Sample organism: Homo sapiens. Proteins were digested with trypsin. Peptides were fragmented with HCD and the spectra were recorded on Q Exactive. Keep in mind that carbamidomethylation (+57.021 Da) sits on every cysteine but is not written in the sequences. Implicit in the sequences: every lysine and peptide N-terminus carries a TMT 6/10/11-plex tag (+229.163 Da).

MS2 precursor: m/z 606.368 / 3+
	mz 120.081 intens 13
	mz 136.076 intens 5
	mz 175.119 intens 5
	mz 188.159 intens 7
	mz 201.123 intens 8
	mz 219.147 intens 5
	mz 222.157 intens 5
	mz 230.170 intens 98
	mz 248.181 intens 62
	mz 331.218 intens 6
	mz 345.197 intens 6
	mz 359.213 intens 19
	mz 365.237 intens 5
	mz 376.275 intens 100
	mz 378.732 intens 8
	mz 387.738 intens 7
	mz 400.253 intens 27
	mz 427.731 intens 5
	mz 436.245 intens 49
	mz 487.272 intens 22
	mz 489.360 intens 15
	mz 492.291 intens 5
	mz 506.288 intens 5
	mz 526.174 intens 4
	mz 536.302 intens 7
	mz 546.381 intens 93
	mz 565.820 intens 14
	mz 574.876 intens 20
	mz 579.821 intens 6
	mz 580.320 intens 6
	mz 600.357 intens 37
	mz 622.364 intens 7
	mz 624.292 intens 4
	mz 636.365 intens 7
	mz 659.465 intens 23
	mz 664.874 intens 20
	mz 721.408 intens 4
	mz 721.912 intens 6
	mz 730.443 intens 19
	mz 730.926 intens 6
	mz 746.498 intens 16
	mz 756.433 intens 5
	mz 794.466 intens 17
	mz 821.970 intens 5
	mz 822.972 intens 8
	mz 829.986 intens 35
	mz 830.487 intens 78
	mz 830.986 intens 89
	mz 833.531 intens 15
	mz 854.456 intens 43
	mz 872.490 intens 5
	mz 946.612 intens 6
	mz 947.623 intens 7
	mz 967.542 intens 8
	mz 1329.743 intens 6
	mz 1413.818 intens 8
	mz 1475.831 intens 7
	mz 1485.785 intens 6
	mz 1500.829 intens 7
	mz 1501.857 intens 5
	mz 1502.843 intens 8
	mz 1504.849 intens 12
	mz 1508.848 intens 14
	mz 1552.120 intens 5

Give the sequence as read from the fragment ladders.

Precursor neutral mass is 1816.082 Da (m/z 606.368, charge state 3+).

The y series goes from the C-terminus, and its starting value is water plus a proton (19.018):
y1 376.275: +357.257 = K(+229.16)
y2 489.360: +113.085 = L/I
y3 546.381: +57.021 = G
y4 659.465: +113.084 = L/I
y5 746.498: +87.033 = S
y6 833.531: +87.033 = S
y7 946.612: +113.081 = L/I
From the last y ion to the intact peptide (MH+): 870.48 = a stretch that the mass alone does not identify

The b series goes from the N-terminus, and its starting value is a proton (1.007):
b1 359.213: +358.206 = E with the terminal +229.16
b2 487.272: +128.059 = Q
b3 600.357: +113.085 = L/I

b 600.357 plus y 946.612 differs from the neutral mass plus two protons by 271.13 = a gap, perhaps D + R

Result: EQL<gap 271.13>LSSLGLK, incomplete where a mass is shown. L = Leu or Ile.

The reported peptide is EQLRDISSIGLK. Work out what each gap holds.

The gap of 271.13 is RD, calculated 271.128.
The whole peptide comes to 1816.082 Da, against 1816.082 measured.

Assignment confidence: very high, 99%
Peak assignments:
376.28,y1
489.36,y2
546.38,y3
659.47,y4
746.50,y5
833.53,y6
946.61,y7
359.21,b1
487.27,b2
600.36,b3
378.73,b4²⁺
436.25,b5²⁺
536.30,b7²⁺
579.82,b8²⁺
636.37,b9²⁺
664.87,b10²⁺
721.41,b11²⁺
365.24,y5-NH3²⁺
854.46,b5-NH3
427.73,b5-NH3²⁺
967.54,b6-NH3
331.22,a1
201.12,int. IS
230.17,whole tag
580.32,b8²⁺+i
721.91,b11²⁺+i
947.62,y7+i